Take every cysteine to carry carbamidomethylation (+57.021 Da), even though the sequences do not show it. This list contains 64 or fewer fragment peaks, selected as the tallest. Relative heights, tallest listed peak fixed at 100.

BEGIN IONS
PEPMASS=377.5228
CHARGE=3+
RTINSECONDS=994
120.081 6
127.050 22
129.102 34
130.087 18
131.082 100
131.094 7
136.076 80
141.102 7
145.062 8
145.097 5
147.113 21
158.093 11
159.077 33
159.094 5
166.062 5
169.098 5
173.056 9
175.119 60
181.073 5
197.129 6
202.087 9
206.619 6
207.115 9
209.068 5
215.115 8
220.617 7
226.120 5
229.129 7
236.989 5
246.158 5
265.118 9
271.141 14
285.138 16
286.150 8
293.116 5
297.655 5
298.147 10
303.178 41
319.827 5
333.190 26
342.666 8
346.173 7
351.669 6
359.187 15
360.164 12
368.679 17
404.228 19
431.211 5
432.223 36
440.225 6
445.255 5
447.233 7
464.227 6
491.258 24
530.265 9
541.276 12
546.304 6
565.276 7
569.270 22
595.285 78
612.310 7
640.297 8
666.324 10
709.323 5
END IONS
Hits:
  (+26)-AGREEASASAR [45%]
Neutral mass: 1129.547 Da
Peaks accounted for: 158.093 is y1-NH3, 175.119 is y1, 220.617 is b4^2+, 229.129 is y2-NH3, 246.158 is y2, 285.138 is b5^2+, 333.190 is y3, 346.173 is y7^2+, 404.228 is y4, 440.225 is b4, 491.258 is y5, 541.276 is a5, 569.270 is b5, 709.323 is b7-H2O

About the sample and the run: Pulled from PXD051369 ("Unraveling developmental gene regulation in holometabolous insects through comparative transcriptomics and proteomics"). The analysed material came from Bombyx mori. Sample conditions: material: whole animal; time: pupa, day 3 post-pupation; stage: pupa. enzyme=trypsin. Measured on Orbitrap Exploris 480 (HCD).